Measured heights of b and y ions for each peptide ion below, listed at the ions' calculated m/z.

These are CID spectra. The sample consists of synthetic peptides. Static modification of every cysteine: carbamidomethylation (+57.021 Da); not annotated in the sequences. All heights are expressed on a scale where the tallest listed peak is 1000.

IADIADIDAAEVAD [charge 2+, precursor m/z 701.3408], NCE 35
(1197.5997,413) <b12>
(1102.5262,22) <y11>
(1098.5314,348) <b11>
(989.4422,65) <y10>
(969.4888,304) <b10>
(918.4051,87) <y9>
(898.4517,130) <b9>
(827.4146,130) <b8>
(803.3781,130) <y8>
(712.3876,456) <b7>
(690.2941,500) <y7>
(599.3035,1000) <b6>
(575.2672,109) <y6>
(504.2300,87) <y5>
(484.2766,65) <b5>
(433.1929,109) <y4>
(413.2395,65) <b4>
(304.1503,65) <y3>
(300.1554,43) <b3>
(205.0819,43) <y2>

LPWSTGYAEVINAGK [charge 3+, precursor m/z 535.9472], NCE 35
(1104.5360,20) <b10>
(1005.4677,70) <b9>
(876.4250,70) <b8>
(805.3879,70) <b7>
(801.4465,30) <y8>
(746.8752,170) <y14(2+)>
(730.4094,350) <y7>
(698.3488,20) <y13(2+)>
(642.3246,50) <b6>
(605.3091,20) <y12(2+)>
(601.3668,450) <y6>
(585.3031,20) <b5>
(561.7931,40) <y11(2+)>
(511.2693,50) <y10(2+)>
(502.2984,1000) <y5>
(484.2554,30) <b4>
(482.7585,30) <y9(2+)>
(401.2269,130) <y8(2+)>
(397.2234,70) <b3>
(389.2143,320) <y4>
(365.7083,130) <y7(2+)>
(301.1870,140) <y6(2+)>
(275.1714,50) <y3>
(251.6528,30) <y5(2+)>
(211.1441,10) <b2>
(204.1343,40) <y2>

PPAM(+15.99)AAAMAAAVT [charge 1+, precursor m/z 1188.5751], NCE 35
(1069.5168,1000) <b12>
(970.4485,450) <b11>
(899.4114,250) <b10>
(828.3743,160) <b9>
(776.3971,20) <y9>
(757.3372,120) <b8>
(705.3600,30) <y8>
(634.3229,20) <y7>
(626.2966,90) <b7>
(555.2595,70) <b6>
(484.2224,50) <b5>
(413.1853,40) <b4>

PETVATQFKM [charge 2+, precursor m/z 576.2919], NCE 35
(1054.5238,128) <y9>
(1002.5255,103) <b9>
(925.4811,1000) <y8>
(874.4305,231) <b8>
(824.4335,308) <y7>
(727.3621,231) <b7>
(725.3651,820) <y6>
(654.3279,410) <y5>
(599.3035,179) <b6>
(553.2803,359) <y4>
(527.7655,103) <y9(2+)>
(501.7664,179) <b9(2+)>
(498.2558,256) <b5>
(463.2442,77) <y8(2+)>
(427.2187,128) <b4>
(425.2217,179) <y3>
(328.1503,179) <b3>
(327.6676,26) <y5(2+)>
(278.1533,103) <y2>
(227.1026,333) <b2>